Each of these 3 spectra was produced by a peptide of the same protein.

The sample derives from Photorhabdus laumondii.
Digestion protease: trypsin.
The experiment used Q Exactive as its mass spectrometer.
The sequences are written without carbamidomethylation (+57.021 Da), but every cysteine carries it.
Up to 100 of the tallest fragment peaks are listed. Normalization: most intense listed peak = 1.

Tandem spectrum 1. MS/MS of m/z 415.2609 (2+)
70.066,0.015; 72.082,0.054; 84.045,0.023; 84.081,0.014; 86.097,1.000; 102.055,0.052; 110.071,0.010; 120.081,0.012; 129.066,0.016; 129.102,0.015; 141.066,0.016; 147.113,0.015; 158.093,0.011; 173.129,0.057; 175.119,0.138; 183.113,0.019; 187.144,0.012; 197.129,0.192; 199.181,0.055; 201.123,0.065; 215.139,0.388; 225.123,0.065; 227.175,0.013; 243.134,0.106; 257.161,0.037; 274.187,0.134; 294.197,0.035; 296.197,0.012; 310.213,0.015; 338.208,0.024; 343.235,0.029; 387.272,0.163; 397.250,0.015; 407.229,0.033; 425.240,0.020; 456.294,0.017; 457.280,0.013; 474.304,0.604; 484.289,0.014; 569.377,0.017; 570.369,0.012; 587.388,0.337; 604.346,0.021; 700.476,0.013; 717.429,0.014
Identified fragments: y1 +R (175.119) | y2 +V (274.187) | y3 +L (387.272) | y4 +S (474.304) | y5 +L (587.388) | y5²⁺ (294.197) | y6 +L (700.476) | b2 +EL (243.134) | y1-NH3 (158.093) | y2-NH3 (257.161) | y4-H2O (456.294) | y4-NH3 (457.280) | y5-H2O (569.377) | b2-H2O (225.123) | b3-H2O (338.208) | b4-H2O (425.240) | a1 (102.055) | a2 (215.139) | internal LS-CO (173.129) | internal LS-H2O (183.113) | internal LL-CO (199.181) | internal LS (201.123) | internal LL (227.175) | Imm-V (72.082) | Imm-E-H2O (84.045) | Imm-L/I (86.097)
Top hit: ELLSLVR, 99%

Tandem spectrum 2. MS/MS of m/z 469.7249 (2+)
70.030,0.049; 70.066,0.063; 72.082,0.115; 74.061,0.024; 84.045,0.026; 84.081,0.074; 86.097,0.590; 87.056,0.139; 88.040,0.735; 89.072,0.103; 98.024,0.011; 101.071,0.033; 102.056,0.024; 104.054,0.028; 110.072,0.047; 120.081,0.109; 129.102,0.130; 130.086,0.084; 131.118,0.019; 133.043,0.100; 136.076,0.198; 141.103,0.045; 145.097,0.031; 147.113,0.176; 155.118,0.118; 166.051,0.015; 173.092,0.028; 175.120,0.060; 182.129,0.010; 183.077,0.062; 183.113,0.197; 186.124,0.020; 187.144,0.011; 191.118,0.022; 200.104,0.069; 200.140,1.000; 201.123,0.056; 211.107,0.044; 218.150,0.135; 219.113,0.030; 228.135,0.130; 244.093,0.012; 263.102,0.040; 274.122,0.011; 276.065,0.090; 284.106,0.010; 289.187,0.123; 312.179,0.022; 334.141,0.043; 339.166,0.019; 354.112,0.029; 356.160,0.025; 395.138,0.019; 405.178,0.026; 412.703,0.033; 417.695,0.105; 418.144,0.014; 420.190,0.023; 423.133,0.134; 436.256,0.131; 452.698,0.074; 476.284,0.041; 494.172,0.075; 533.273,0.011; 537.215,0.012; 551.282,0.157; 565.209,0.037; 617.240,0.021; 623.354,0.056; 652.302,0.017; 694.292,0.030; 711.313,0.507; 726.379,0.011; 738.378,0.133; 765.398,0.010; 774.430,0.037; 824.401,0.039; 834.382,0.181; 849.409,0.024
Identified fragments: y1 +K (147.113) | y2 +A (218.150) | y3 +A (289.187) | y4 +F (436.256) | y5 +D (551.282) | y6 +C (711.313) | y6²⁺ (356.160) | y7 +L (824.401) | y7²⁺ (412.703) | b2 +NL (228.135) | y1-H2O (129.102) | y1-NH3 (130.086) | y2-NH3 (201.123) | y5-H2O (533.273) | y6-NH3 (694.292) | b2-NH3 (211.107) | a1 (87.056) | a2 (200.140) | internal FA-CO (191.118) | internal FA (219.113) | internal DF (263.102) | internal LC (274.122) | internal CD (276.065) | internal DFA (334.141) | internal DFAA (405.178) | internal CDF (423.133) | internal CDFA (494.172) | Imm-K-NH3 (84.081) | Imm-L/I (86.097) | Imm-D (88.040) | Imm-F (120.081) | Imm-C(cam) (133.043)
Top hit: NLCDFAAK, 99%

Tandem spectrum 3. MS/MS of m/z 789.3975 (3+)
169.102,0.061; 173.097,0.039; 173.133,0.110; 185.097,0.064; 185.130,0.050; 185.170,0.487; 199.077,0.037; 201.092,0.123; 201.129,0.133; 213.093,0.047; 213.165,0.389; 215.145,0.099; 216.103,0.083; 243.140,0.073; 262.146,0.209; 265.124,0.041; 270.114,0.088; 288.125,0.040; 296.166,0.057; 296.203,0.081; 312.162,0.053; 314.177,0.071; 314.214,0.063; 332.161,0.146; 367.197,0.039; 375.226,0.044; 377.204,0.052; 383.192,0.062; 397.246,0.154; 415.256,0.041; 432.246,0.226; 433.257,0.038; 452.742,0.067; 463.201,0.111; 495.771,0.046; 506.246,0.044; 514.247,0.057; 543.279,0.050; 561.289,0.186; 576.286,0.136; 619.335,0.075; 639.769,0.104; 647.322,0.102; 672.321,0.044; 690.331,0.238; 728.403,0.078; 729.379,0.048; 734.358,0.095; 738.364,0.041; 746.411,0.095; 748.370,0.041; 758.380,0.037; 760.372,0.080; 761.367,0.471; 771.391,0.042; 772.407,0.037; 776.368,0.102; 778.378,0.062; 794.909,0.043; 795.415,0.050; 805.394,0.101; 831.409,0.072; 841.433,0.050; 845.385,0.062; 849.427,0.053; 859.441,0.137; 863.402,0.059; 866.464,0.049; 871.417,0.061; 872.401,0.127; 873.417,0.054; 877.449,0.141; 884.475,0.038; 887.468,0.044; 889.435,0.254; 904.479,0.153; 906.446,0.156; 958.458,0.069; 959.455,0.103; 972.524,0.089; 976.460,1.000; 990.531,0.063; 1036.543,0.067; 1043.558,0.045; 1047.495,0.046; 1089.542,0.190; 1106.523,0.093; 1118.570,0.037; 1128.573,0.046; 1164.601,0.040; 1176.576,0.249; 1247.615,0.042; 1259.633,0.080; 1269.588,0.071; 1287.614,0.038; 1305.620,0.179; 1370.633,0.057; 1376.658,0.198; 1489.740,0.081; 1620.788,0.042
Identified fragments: y3 +IDK (375.226) | y4 +G (432.246) | y5 +E (561.289) | y6 +E (690.331) | y7 +A (761.367) | y8 +Q (889.435) | y9 +S (976.460) | y10 +I (1089.542) | y11 +S (1176.576) | y12 +E (1305.620) | y13 +A (1376.658) | y14 +L (1489.740) | y15 +M (1620.788) | b4 (415.256) | b7 +PAY (746.411) | b8 +M (877.449) | b9 +L (990.531) | y5-H2O (543.279) | y6-H2O (672.321) | y8-H2O (871.417) | y8-NH3 (872.401) | y9-H2O (958.458) | y12-H2O (1287.614) | b4-H2O (397.246) | b7-H2O (728.403) | b8-H2O (859.441) | b9-H2O (972.524) | b10-H2O (1043.558) | b12-H2O (1259.633) | internal LA (185.130) | internal LAE-H2O (296.166) | internal LAE (314.177) | internal PAY (332.161) | internal PAYM (463.201) | internal PAYML (576.286) | internal PAYMLA (647.322) | y8-NH3+i (873.417)
Top hit: IVTTPAYMLAESISQAEEGIDK, 99%

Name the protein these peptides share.
Glyoxalase (elbB, A0A6L9JIK9).

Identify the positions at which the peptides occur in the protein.
NLCDFAAK (100-107), ELLSLVR (116-122), IVTTPAYMLAESISQAEEGIDK (186-207).

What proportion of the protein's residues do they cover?
37 out of 217 residues (17%).